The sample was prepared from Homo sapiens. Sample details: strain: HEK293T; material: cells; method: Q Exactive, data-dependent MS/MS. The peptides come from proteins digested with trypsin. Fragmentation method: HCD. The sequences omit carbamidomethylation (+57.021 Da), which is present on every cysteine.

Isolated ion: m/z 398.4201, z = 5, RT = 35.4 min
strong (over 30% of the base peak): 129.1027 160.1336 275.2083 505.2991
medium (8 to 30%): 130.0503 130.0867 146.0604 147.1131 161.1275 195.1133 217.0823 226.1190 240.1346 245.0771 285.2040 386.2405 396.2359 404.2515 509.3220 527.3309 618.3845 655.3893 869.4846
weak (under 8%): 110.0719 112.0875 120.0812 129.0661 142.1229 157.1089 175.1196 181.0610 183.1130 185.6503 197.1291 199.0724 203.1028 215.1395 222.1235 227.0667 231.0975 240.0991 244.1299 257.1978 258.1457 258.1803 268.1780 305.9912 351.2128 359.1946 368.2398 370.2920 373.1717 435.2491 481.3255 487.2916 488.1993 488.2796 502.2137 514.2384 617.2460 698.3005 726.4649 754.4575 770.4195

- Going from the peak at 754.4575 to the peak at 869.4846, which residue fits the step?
  The step is 115.0271; aspartate (D) has residue mass 115.0269 and matches it.

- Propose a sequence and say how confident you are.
  RKIEQVDKEDEITEKK [confident]

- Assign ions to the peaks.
  147.1131 y1 +K; 275.2083 y2 +K; 404.2515 y3 +E; 505.2991 y4 +T; 618.3845 y5 +I; 285.2040 b2 +RK; 527.3309 b4 +IE; 655.3893 b5 +Q; 754.4575 b6 +V; 869.4846 b7 +D; 435.2491 b7++; 129.1027 y1-H2O; 130.0867 y1-NH3; 257.1978 y2-H2O; 258.1803 y2-NH3; 386.2405 y3-H2O; 487.2916 y4-H2O; 268.1780 b2-NH3; 509.3220 b4-H2O; 370.2920 a3; 726.4649 a6; 197.1291 int. IT-H2O; 203.1028 int. TE-CO; 215.1395 int. IT; 217.0823 int. ED-CO; 227.0667 int. ED-H2O; 231.0975 int. TE; 240.1346 int. KE-H2O; 244.1299 int. DK; 245.0771 int. ED; 258.1457 int. KE; 359.1946 int. TEK; 373.1717 int. DKE; 488.1993 int. DKED; 502.2137 int. KEDE; 112.0875 Imm-R-NH3

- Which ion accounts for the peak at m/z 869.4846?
  Assignment for m/z 869.4846: b7, i.e. the first 7 residues (RKIEQVD), charge 1+.